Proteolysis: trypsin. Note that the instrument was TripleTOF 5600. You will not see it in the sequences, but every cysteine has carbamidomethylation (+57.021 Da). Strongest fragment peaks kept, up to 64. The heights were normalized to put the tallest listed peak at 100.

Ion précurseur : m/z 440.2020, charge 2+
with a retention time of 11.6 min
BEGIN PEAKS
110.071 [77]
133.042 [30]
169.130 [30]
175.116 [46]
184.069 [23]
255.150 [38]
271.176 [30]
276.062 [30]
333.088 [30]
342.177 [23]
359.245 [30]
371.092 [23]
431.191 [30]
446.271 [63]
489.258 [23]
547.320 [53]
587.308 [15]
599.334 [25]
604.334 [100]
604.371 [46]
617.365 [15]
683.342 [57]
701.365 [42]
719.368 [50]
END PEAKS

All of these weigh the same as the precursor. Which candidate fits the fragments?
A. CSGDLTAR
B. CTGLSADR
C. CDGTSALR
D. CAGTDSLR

C
Ion matches (b and y): 2 for A, 2 for B, 8 for C and 2 for D.

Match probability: 0.99
Explained peaks: 175.116 = y(1); 359.245 = y(3); 446.271 = y(4); 547.320 = y(5); 604.334 = y(6); 719.368 = y(7); 276.062 = b(2); 333.088 = b(3); 271.176 = y(2)-NH3; 587.308 = y(6)-NH3; 701.365 = y(7)-H2O; 133.042 = a(1); 431.191 = parent-H2O++